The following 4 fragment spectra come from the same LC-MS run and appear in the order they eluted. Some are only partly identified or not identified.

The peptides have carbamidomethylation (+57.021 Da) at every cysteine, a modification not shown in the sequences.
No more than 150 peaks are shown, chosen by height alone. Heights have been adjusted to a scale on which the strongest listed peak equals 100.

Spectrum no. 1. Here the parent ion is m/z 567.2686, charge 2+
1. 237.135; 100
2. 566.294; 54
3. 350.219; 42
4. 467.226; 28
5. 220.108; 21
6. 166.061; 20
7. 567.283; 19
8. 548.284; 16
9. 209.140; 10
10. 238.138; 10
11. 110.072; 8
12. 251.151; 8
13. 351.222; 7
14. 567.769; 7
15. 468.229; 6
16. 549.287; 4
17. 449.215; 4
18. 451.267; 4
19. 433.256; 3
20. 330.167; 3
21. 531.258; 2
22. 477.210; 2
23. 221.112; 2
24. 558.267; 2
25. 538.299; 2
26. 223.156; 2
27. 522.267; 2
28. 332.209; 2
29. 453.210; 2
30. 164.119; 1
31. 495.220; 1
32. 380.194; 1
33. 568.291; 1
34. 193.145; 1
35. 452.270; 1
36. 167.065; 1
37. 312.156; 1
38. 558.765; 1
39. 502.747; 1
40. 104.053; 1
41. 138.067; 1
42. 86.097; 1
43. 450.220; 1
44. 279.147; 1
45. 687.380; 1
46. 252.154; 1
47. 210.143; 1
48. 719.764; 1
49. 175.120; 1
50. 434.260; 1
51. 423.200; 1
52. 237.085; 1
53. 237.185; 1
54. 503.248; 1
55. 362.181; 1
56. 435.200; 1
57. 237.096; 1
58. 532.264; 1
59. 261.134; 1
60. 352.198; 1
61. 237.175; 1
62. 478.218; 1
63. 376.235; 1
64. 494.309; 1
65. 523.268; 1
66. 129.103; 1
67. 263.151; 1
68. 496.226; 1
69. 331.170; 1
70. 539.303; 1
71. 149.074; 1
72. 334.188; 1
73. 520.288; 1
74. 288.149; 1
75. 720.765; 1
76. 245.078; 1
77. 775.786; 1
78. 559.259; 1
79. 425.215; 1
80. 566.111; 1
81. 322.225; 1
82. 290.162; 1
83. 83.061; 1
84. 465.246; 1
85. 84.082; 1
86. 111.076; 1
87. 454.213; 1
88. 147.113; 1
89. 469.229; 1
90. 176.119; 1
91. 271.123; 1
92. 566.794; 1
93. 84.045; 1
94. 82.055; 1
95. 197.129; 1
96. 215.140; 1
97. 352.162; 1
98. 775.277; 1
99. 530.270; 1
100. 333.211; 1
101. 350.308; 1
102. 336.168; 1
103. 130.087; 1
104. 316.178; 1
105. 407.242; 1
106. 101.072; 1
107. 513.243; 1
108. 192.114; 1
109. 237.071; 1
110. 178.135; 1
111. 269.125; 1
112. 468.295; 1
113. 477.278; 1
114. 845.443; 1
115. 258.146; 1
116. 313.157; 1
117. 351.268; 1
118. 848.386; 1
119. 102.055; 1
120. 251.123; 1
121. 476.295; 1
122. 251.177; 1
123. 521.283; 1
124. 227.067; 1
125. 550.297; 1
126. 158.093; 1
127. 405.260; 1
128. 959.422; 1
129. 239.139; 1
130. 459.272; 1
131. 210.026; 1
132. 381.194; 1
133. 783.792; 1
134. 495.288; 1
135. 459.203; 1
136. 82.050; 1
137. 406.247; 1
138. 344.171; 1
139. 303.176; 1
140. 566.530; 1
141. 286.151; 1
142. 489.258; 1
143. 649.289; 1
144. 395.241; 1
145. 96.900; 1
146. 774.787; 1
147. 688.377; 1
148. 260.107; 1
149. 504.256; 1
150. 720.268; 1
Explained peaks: imm(E-18) = 84.045; imm(Q) = 101.072; a1 = 102.055; y1-17 = 158.093; y1 = 175.120; b2-17 = 269.125; b2 = 286.151; y3 = 303.176; y4 = 489.258; y8^2+ = 502.747; y8^2+ M+1 = 503.248; precursor-18^2+ = 558.267; precursor-18^2+ M+1 = 558.765; y5 = 649.289; y7 = 848.386; b8 = 959.422
ID: ERQACWGAR
Posterior probability: 0.60

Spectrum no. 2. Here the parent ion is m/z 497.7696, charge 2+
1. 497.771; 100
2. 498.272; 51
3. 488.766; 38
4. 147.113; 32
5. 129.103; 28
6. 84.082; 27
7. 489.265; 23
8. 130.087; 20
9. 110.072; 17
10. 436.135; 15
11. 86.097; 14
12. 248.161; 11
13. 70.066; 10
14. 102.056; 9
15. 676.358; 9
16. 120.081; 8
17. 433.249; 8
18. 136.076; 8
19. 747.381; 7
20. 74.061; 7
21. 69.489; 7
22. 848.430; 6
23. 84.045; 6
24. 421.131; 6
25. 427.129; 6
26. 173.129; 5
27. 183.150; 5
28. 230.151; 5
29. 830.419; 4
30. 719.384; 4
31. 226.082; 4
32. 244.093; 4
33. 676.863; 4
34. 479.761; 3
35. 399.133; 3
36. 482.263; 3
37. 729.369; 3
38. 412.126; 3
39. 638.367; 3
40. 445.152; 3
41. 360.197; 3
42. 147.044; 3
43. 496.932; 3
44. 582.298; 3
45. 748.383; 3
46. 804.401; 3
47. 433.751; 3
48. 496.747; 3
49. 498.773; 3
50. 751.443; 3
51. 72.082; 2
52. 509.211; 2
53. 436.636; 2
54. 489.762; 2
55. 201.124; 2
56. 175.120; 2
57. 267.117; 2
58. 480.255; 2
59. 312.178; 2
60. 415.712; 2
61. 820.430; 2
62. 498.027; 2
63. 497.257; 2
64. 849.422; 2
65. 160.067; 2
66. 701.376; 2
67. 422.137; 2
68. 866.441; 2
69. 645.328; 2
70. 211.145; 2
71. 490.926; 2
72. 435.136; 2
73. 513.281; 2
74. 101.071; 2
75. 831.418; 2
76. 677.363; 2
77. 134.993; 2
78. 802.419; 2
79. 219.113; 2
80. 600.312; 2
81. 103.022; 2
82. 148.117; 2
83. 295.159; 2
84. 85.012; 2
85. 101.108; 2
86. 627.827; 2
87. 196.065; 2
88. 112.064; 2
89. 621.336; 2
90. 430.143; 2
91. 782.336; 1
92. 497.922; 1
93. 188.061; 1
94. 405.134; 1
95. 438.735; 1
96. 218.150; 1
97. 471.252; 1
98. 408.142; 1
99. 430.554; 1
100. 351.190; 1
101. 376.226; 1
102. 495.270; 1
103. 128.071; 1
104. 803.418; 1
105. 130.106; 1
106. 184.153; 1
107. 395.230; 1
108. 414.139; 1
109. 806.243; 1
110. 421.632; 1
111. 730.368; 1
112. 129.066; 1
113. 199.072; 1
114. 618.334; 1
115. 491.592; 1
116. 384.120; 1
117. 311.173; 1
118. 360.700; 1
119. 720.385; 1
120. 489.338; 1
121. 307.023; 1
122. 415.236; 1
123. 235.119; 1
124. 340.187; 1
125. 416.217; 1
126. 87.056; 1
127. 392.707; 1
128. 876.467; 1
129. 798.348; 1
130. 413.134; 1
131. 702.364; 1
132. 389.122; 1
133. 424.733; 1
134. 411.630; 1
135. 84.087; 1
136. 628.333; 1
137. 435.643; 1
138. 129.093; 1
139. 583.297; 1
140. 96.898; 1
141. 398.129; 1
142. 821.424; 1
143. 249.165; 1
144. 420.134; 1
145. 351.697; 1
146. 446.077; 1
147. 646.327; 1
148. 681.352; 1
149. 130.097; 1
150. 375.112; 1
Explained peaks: imm(T) = 74.061; imm(E-18) = 84.045; imm(K-17) = 84.082; imm(L/I) = 86.097; imm(N) = 87.056; imm(K) = 101.108; a1 = 102.056; imm(F) = 120.081; y1-18 = 129.103; y1-17 = 130.087; y1-18 M+1 = 130.106; y1 = 147.113; y1 M+1 = 148.117; b2-18 = 226.082; y2-18 = 230.151; b2 = 244.093; y2 = 248.161; y2 M+1 = 249.165; y5-17^2+ = 311.173; y6^2+ = 376.226; y3 = 395.230; b7-18^2+ = 415.712; b7-18^2+ M+1 = 416.217; y7-17^2+ = 424.733; y7^2+ = 433.249; y7^2+ M+1 = 433.751; y4 = 482.263; precursor-18^2+ = 488.766; precursor-18^2+ M+1 = 489.265; b4-18 = 495.270; precursor^2+ = 497.771; precursor^2+ M+1 = 498.272; precursor^2+ M+2 = 498.773; b4 = 513.281; b5-18 = 582.298; b5-18 M+1 = 583.297; b5 = 600.312; y5-17 = 621.336; y5 = 638.367; a6 = 719.384; a6 M+1 = 720.385; b6-18 = 729.369; b6-18 M+1 = 730.368; b6 = 747.381; b6 M+1 = 748.383; y6 = 751.443; a7 = 820.430; b7-18 = 830.419; b7-18 M+1 = 831.418; b7 = 848.430
ID: ENLRSFTK
Posterior probability: 0.99
Theoretical neutral mass: 993.5243 Da; Matched intensity: 68%; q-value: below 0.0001; Source protein: Large ribosomal subunit protein mL39 (Mrpl39, Q9JKF7)

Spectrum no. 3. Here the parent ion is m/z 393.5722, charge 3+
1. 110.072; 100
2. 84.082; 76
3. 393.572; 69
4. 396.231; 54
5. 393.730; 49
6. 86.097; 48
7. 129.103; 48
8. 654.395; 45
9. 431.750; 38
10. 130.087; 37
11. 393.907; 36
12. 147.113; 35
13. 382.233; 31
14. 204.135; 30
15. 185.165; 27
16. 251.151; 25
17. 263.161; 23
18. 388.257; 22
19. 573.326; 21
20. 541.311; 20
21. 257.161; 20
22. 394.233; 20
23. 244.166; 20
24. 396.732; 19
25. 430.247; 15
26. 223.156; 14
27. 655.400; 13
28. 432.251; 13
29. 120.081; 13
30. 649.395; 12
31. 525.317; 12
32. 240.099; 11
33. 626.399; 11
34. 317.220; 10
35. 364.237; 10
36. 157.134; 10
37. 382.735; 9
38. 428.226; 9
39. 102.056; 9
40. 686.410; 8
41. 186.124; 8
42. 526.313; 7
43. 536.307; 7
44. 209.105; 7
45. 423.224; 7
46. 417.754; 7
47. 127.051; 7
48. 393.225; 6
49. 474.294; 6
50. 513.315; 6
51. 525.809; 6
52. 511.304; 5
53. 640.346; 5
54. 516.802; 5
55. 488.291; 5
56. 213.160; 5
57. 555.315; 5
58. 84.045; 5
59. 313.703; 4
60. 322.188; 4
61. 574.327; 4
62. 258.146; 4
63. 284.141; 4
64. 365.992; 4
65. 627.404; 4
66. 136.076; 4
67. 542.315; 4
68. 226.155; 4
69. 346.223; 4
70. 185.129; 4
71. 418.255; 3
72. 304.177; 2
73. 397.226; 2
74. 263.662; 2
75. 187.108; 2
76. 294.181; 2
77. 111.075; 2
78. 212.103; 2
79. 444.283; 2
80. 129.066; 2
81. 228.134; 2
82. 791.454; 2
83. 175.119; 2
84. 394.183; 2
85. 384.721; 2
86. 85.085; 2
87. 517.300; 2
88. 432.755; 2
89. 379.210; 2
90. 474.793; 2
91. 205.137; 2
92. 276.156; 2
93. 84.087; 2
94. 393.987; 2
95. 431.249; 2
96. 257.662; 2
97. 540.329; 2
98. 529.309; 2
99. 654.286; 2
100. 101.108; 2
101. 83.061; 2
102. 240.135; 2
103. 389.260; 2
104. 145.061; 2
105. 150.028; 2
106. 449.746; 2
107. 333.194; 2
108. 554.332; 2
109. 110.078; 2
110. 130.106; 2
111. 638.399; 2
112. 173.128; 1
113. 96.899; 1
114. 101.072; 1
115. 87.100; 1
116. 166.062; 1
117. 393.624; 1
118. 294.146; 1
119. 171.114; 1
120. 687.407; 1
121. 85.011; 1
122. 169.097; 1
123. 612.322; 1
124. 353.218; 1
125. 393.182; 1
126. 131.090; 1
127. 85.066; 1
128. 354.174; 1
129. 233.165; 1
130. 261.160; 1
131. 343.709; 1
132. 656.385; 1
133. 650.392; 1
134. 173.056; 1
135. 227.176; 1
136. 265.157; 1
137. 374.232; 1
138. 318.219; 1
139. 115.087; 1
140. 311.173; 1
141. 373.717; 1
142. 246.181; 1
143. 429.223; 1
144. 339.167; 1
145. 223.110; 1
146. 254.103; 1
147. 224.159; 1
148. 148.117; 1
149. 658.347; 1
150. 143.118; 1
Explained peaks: imm(E-18) = 84.045; imm(K-17) = 84.082; imm(L/I) = 86.097; imm(L/I) M+1 = 87.100; imm(K) = 101.108; imm(E) = 102.056; imm(H) = 110.072; imm(H) M+1 = 111.075; a2 = 115.087; y1-18 = 129.103; y1-17 = 130.087; y1-18 M+1 = 130.106; y1-17 M+1 = 131.090; int. IG-28 = 143.118; y1 = 147.113; y1 M+1 = 148.117; int. AI-28 = 157.134; int. IG = 171.114; int. AI = 185.129; y2-18 = 186.124; y2-17 = 187.108; y2 = 204.135; y2 M+1 = 205.137; int. HA = 209.105; int. LH-28 = 223.156; int. LH-28 M+1 = 224.159; int. IL = 227.176; int. LH = 251.151; y5^2+ = 263.161; y5^2+ M+1 = 263.662; y8^3+ = 294.181; y3 = 317.220; int. LHA = 322.188; int. ILH = 364.237; int. HAIG = 379.210; y4 = 388.257; y4 M+1 = 389.260; precursor^3+ = 393.572; precursor^3+ M+1 = 393.907; b7^2+ = 396.231; b7^2+ M+1 = 396.732; b4 = 428.226; b8^2+ = 431.750; b8^2+ M+1 = 432.251; b8^2+ M+2 = 432.755; b9^2+ = 488.291; a5 = 513.315; b10^2+ = 516.802; b10^2+ M+1 = 517.300; y5 = 525.317; b5 = 541.311; b5 M+1 = 542.315; y10^2+ = 554.332; a6 = 626.399; a6 M+1 = 627.404; y6 = 638.399; b6 = 654.395; b6 M+1 = 655.400; b7 = 791.454
ID: AAREILHAIGK
Posterior probability: 0.99
Theoretical neutral mass: 1177.6931 Da; Matched intensity: 67%; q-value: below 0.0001; Source protein: Amine oxidase [flavin-containing] B (Maob, Q8BW75)

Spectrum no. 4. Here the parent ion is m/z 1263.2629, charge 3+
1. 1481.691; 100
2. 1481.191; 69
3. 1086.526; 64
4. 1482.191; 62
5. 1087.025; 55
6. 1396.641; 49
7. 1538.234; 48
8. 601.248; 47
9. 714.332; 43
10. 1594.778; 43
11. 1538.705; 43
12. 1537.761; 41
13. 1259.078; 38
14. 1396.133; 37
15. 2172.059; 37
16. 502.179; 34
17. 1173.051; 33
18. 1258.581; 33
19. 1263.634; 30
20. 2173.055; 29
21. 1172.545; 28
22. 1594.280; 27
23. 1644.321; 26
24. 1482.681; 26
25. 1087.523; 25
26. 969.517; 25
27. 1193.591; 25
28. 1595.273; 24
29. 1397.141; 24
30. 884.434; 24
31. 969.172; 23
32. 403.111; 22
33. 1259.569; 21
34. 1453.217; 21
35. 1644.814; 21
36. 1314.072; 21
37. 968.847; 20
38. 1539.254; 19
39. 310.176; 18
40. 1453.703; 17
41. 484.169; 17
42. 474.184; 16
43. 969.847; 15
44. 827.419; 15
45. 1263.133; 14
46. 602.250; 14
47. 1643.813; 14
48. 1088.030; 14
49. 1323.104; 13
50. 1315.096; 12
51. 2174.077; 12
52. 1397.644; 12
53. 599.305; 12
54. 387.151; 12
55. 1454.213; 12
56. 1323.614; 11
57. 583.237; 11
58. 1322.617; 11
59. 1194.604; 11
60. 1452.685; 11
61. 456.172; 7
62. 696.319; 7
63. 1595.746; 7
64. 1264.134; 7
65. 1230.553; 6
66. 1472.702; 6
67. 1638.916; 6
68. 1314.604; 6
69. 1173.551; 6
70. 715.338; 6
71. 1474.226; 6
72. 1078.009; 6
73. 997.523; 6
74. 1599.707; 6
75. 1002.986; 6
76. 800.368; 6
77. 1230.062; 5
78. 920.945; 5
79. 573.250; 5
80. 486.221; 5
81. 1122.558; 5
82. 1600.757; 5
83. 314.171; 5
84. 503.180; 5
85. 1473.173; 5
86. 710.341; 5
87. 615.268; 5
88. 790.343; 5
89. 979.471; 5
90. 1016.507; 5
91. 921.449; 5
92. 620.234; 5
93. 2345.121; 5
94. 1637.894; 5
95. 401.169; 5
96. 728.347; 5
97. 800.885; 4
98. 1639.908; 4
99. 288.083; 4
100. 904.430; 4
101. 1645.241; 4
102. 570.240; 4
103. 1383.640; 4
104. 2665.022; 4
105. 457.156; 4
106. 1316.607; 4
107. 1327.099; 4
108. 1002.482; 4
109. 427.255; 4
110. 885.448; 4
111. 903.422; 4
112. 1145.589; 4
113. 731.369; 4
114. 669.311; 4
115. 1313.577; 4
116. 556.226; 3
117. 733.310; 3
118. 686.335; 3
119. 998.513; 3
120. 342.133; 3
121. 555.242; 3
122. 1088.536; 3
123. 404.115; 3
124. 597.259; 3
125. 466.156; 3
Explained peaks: b3 = 288.083; y2 = 310.176; int. DVV = 314.171; int. GDDV = 387.151; b4 = 403.111; b4 M+1 = 404.115; int. DVVI = 427.255; a5 = 474.184; b5-18 = 484.169; b5 = 502.179; b5 M+1 = 503.180; a6 = 573.250; b6-18 = 583.237; b6 = 601.248; b6 M+1 = 602.250; a7 = 686.335; b7-18 = 696.319; y5 = 710.341; b7 = 714.332; b7 M+1 = 715.338; y13^2+ = 800.368; b8 = 827.419; b9 = 884.434; y15^2+ = 920.945; y15^2+ M+1 = 921.449; b10 = 997.523; y16^2+ = 1002.482; y16^2+ M+1 = 1002.986; y18-17^2+ = 1078.009; y18^2+ = 1086.526; y18^2+ M+1 = 1087.025; y18^2+ M+2 = 1087.523; y18^2+ M+3 = 1088.030; y9 = 1122.558; y20^2+ = 1172.545; y20^2+ M+1 = 1173.051; y20^2+ M+2 = 1173.551; y10 = 1193.591; y10 M+1 = 1194.604; y21^2+ = 1230.062; y21^2+ M+1 = 1230.553; y22^2+ = 1258.581; y22^2+ M+1 = 1259.078; y22^2+ M+2 = 1259.569; y23-18^2+ = 1313.577; y23-17^2+ = 1314.072; y23^2+ = 1322.617; y24^2+ = 1396.133; y24^2+ M+1 = 1396.641; y24^2+ M+2 = 1397.141; y24^2+ M+3 = 1397.644; y25^2+ = 1452.685; y26-17^2+ = 1472.702; y26^2+ = 1481.191; y26^2+ M+1 = 1481.691; y26^2+ M+2 = 1482.191; y26^2+ M+3 = 1482.681; y28^2+ = 1594.280; y28^2+ M+1 = 1594.778; y28^2+ M+2 = 1595.273; b16-17 = 1599.707; y29^2+ = 1643.813; y29^2+ M+1 = 1644.321; y29^2+ M+2 = 1644.814; y18 = 2172.059; y18 M+1 = 2173.055
ID: DGDDVVIIGLFQGDGDPAYLQYQDAANNLREDYK
Posterior probability: 0.99
Theoretical neutral mass: 3786.7649 Da; Matched intensity: 71%; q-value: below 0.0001; Source protein: Protein disulfide-isomerase A4 (Pdia4, P08003)

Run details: Species of origin: Mus musculus. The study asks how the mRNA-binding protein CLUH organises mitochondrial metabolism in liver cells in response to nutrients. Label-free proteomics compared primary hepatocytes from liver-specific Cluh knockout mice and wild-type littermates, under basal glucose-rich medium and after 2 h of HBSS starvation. Recorded for this sample: material: primary hepatocytes; genotype: liver-specific Cluh knockout. Protein digestion was performed with trypsin. Instrument used: Q Exactive. Fragmentation used: HCD.